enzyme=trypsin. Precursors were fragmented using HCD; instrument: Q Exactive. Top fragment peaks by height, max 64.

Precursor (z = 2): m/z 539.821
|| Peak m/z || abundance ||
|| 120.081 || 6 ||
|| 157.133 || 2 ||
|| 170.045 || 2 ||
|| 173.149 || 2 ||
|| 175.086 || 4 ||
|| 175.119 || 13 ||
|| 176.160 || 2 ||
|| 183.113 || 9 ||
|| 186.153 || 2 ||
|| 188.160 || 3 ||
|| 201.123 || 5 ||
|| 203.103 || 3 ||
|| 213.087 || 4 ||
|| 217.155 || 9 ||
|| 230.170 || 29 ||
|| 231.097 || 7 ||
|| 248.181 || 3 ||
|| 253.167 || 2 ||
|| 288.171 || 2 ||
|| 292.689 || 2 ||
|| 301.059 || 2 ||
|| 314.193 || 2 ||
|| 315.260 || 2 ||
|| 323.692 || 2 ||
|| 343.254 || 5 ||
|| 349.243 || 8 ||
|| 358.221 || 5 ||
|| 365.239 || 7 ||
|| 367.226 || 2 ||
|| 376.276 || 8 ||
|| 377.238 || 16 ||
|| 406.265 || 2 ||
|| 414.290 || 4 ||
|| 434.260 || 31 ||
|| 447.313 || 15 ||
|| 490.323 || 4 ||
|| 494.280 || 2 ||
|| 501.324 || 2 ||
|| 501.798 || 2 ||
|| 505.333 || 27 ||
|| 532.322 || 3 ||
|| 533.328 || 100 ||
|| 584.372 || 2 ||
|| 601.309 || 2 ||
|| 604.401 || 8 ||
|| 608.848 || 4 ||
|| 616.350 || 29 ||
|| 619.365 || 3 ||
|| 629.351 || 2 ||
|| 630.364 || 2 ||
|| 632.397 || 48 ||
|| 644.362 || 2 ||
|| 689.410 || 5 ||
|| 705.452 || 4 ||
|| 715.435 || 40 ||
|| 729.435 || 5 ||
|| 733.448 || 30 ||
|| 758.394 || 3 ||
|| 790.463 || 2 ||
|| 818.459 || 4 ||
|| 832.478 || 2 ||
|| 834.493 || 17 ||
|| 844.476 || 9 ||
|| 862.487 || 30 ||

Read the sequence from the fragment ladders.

With a charge of 2+, the precursor at m/z 539.821 amounts to 1077.627 Da as a neutral molecule.

b series (read from the N-terminus; start 1.007, a proton):
b1 377.238: +376.231 = F with the terminal +229.16
b2 434.260: +57.022 = G
b3 533.328: +99.068 = V
b4 632.397: +99.069 = V
b5 733.448: +101.051 = T
b6 862.487: +129.039 = E
Taking water and the last b ion from MH+ leaves 198.14 = possibly V + V

Together the steps give [TMT6plex]-FGVVTE<198.14>, with each open stretch written as its mass.

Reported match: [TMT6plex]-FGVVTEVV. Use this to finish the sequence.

198.14 = VV (calculated 198.137)
Calculated mass 1077.627 Da; observed 1077.627 Da.

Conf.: secure, 98%
Peak assignments: 120.081 (imm(F)), 183.113 (int VT-H2O), 201.123 (int VT), 203.103 (int TE-CO), 213.087 (int TE-H2O), 217.155 (y2), 230.170 (whole tag), 231.097 (int TE), 349.243 (a1), 377.238 (b1), 406.265 (a2), 434.260 (b2), 505.333 (a3), 533.328 (b3), 604.401 (a4), 632.397 (b4), 705.452 (a5), 715.435 (b5-H2O), 733.448 (b5), 834.493 (a6), 844.476 (b6-H2O), 862.487 (b6)